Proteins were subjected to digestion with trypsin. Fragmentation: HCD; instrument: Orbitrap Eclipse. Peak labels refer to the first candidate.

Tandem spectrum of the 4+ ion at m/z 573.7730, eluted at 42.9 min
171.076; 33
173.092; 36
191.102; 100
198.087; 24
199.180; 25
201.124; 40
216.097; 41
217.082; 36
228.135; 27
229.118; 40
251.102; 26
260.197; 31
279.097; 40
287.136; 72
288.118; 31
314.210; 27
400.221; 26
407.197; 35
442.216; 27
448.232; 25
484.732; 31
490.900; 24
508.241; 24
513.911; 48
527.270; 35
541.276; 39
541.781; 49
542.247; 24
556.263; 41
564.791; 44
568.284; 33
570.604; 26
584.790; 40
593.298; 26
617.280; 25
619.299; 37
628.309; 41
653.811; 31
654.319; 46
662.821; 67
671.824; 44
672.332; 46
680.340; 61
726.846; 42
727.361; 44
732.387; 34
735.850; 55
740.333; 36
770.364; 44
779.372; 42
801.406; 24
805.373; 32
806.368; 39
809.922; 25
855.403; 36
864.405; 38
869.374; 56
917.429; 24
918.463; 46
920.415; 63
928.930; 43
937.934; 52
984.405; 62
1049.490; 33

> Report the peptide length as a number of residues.
Residue count: 21.

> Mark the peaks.
y2	191.10
b3	407.20
b8++	484.73
b9++	541.28
b10++	584.79
b11++	628.31
b12++	671.82
b13++	735.85
b13+++	490.90
b14++	779.37
b17++	937.93
y2-H2O	173.09
y3-H2O	287.14
y3-NH3	288.12
y4-H2O	400.22
y6-NH3	617.28
y8-NH3	805.37
b11-H2O++	619.30
b12-H2O++	662.82
b13-H2O++	726.85
b14-H2O++	770.36
b16-H2O++	864.41
b17-H2O++	928.93
b9++ M+1	541.78

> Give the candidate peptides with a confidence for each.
{"YKDSLHSHLSSSQSTSELNTA": "confident"}